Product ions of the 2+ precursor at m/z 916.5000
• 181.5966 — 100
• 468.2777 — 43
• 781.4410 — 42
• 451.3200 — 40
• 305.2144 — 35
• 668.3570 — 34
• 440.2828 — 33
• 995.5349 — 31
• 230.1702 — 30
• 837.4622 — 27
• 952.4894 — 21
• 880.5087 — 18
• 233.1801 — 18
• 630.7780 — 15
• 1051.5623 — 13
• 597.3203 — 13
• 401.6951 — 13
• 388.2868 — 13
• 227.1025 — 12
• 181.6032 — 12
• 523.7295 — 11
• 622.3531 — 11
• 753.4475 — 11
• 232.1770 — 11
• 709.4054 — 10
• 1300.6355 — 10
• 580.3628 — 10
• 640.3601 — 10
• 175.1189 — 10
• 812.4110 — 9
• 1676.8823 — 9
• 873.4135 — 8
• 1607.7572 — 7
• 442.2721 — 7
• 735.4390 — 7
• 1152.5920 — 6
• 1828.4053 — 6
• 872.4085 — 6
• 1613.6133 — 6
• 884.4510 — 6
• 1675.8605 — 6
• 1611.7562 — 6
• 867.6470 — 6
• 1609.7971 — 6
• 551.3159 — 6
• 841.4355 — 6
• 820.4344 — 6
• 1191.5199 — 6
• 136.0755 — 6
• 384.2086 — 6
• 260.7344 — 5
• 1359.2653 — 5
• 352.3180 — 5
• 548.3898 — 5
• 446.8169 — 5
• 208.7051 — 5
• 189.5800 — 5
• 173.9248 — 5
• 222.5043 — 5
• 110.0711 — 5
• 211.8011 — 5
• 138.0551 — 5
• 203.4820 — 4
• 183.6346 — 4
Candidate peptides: {"(+304.21)-YT(+27.99)ALVDQEEK(+304.21)": "strong, 90%"}
Modified residues: a TMTpro tag on the N-terminus, formylation on T2 and a TMTpro tag on K10
Chemical formula: C69[13C]14H132N14[15N]4O27
Mass error: -0.3 ppm
Bonds covered: 9 of 9
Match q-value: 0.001
Protein match: ATP synthase peripheral stalk subunit d, mitochondrial (Atp5pd, Q9DCX2)
Precursor neutral mass: 1830.985 Da
Residues whose order the peaks leave open: none
Assignments:
| m/z | ion |
|---|---|
| 451.3200 | y1 |
| 580.3628 | y2 |
| 709.4054 | y3 |
| 837.4622 | y4 |
| 952.4894 | y5 |
| 1051.5623 | y6 |
| 468.2777 | b1 |
| 597.3203 | b2 |
| 668.3570 | b3 |
| 781.4410 | b4 |
| 880.5087 | b5 |
| 995.5349 | b6 |
| 820.4344 | y4-NH3 |
| 440.2828 | a1 |
| 640.3601 | a3 |
| 753.4475 | a4 |
| 136.0755 | imm(Y) |
| 305.2144 | tag ion |

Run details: The sample analysed here came from Mus musculus. Experimental condition: material: liver; mixed channels: liver from 8 mouse strains (129S1/SvImJ, A/J, C57BL/6J, CAST/EiJ, NOD/ShiLtJ, NZO/HlLtJ, PWK/PhJ, WSB/EiJ). The proteins were cleaved with trypsin. Run on Orbitrap Eclipse, fragmented with HCD.